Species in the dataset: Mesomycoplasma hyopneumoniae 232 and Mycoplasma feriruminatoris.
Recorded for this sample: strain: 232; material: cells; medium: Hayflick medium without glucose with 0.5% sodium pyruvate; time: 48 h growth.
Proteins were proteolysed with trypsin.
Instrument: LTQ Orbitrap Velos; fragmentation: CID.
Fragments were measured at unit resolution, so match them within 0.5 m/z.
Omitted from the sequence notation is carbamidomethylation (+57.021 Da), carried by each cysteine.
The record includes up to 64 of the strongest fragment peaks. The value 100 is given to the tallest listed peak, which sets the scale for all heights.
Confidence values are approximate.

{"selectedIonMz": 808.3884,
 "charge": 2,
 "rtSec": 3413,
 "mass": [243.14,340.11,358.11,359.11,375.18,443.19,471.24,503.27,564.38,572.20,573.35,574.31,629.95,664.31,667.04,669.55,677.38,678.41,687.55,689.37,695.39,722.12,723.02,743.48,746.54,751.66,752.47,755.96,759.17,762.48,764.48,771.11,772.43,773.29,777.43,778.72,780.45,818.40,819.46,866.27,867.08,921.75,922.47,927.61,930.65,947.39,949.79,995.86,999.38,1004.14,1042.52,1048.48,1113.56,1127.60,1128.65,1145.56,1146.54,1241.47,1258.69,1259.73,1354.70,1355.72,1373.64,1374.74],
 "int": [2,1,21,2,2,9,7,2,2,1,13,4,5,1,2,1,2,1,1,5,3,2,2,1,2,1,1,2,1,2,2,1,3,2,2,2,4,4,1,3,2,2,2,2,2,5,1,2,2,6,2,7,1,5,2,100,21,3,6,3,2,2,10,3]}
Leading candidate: IEDLPTEEDAQIDK
Certainty: almost certain
Modifications: none
Molecular formula: C68H110N16O29
Explained intensity: 77%
Bond coverage: 11 of 13
Protein's organism: Mesomycoplasma hyopneumoniae
Order taken from the database: I1-E2, D13-K14
Fragment annotation:
375.18 y3 +IDK
503.27 y4 +Q
574.31 y5 +A
689.37 y6 +D
818.40 y7 +E
947.39 y8 +E
1048.48 y9 +T
1145.56 y10 +P
573.35 y10²⁺
1258.69 y11 +L
629.95 y11²⁺
1373.64 y12 +D
243.14 b2 +IE
358.11 b3 +D
471.24 b4 +L
1241.47 b11
1354.70 b12 +I
1127.60 y10-H2O
780.45 b7-H2O
443.19 a4
359.11 b3 M+1
819.46 y7 M+1
1128.65 y10-H2O M+1
1146.54 y10 M+1
1259.73 y11 M+1
1374.74 y12 M+1